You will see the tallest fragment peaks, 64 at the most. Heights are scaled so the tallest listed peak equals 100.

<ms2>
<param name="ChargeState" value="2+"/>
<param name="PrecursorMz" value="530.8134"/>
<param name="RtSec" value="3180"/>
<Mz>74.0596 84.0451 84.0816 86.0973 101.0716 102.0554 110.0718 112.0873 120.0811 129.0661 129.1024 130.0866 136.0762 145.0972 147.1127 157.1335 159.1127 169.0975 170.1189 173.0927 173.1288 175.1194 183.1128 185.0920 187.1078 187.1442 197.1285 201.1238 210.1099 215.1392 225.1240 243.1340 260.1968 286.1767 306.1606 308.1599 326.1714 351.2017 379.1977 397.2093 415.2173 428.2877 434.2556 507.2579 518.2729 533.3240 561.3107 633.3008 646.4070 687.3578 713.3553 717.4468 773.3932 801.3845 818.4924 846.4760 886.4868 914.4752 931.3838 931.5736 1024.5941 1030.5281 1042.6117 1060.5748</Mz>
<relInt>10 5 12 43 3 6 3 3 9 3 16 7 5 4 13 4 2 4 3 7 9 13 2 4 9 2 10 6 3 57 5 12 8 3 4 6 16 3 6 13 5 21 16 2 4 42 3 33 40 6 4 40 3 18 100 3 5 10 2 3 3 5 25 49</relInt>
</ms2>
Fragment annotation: y1 +R (175.1194), y2 +M (306.1606), y3 +K (434.2556), y4 +V (533.3240), y5 +I (646.4070), y6 +A (717.4468), y7 +T (818.4924), y8 +I (931.5736), b2 +EI (243.1340), b4 +TA (415.2173), b2-18 (225.1240), b3-18 (326.1714), b4-18 (397.2093), a1 (102.0554), a2 (215.1392), int. TA-28 (145.0972), int. TA (173.0927), int. ITA (286.1767), immonium T (74.0596), immonium E-18 (84.0451), immonium K-17 (84.0816), immonium L/I (86.0973), immonium R-17 (112.0873)
Likeliest peptide: EITAIVKMR (0.99)
Bond coverage: 8 of 8; Source protein: Arf-GAP with Rho-GAP domain, ANK repeat and PH domain-containing protein 1 (ARAP1, Q96P48); Species: Homo sapiens; Measured neutral mass: 1059.612 Da; Order not shown by the fragments: none
Probably co-isolated: DVFRDPALK (2+), giving y1 (147.1127), y2 (260.1968), y4 (428.2877), b4 (518.2729), b5 (633.3008), b8 (914.4752)

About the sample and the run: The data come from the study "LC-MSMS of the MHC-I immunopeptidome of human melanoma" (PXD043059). The sample was taken from Homo sapiens. Sample details: extract: MHC class I immunoprecipitated peptides. Enzyme: none (no digestion step). Instrument of acquisition: orbitrap.